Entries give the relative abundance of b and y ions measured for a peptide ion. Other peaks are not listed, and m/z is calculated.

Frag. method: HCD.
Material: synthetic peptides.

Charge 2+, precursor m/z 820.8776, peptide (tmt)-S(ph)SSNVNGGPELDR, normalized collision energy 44
(175.119 100) <y1>
(403.230 21) <y3>
(743.368 12) <y7>
(857.411 9) <y8>
(629.325 8) <y5>
(290.146 7) <y2>
(397.169 6) <b1>
(685.276 5) <b4>
(956.480 3) <y9>
(1244.587 3) <y12>
(784.344 2) <b5>
(1070.522 2) <y10>
(1157.555 2) <y11>

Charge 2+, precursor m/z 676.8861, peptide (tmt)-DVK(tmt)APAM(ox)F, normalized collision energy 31
(520.829 100) <b6^2+>
(594.347 60) <b7^2+>
(436.784 49) <b4^2+>
(872.561 40) <b4>
(345.197 30) <b1>
(801.523 21) <b3>
(481.212 14) <y4>
(1008.575 14) <y7>
(444.266 13) <b2>
(485.310 13) <b5^2+>
(313.122 8) <y2>
(909.507 8) <y6>
(1040.651 8) <b6>
(552.249 6) <y5>
(166.086 3) <y1>

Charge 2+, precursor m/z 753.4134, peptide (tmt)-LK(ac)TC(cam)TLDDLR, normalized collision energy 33
(288.203 100) <y2>
(1218.624 29) <b8>
(175.119 15) <y1>
(403.230 15) <y3>
(513.360 12) <b2>
(343.254 10) <b1>
(1103.597 10) <b7>
(614.407 7) <b3>
(1163.573 6) <y9>
(774.438 5) <b4>
(875.486 5) <b5>
(993.467 5) <y8>
(732.389 3) <y6>
(988.570 2) <b6>
(1331.708 2) <b9>
(518.257 1) <y4>
(892.419 1) <y7>

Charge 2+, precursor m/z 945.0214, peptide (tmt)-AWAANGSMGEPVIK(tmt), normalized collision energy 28
(685.481 100) <y4>
(376.276 86) <y1>
(1204.562 44) <b10>
(558.324 43) <b3>
(301.207 42) <b1>
(487.287 39) <b2>
(489.360 37) <y2>
(629.361 34) <b4>
(743.404 25) <b5>
(871.545 23) <y6>
(887.457 18) <b7>
(1146.639 15) <y9>
(1331.719 15) <y11>
(1018.498 13) <b8>
(1260.682 13) <y10>
(1002.586 12) <y7>
(1400.683 12) <b12>
(1513.767 12) <b13>
(800.425 11) <b6>
(1402.756 11) <y12>
(814.524 7) <y5>
(1089.618 7) <y8>
(1588.835 7) <y13>
(794.921 6) <y13^2+>
(1075.519 6) <b9>
(588.428 3) <y3>
(1301.615 2) <b11>

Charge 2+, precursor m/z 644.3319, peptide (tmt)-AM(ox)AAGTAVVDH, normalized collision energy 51
(156.077 100) <y1>
(271.104 30) <y2>
(301.207 29) <b1>
(519.280 16) <b3>
(448.243 10) <b2>
(647.338 7) <b5>
(748.386 7) <b6>
(590.317 6) <b4>
(370.172 3) <y3>
(819.423 3) <b7>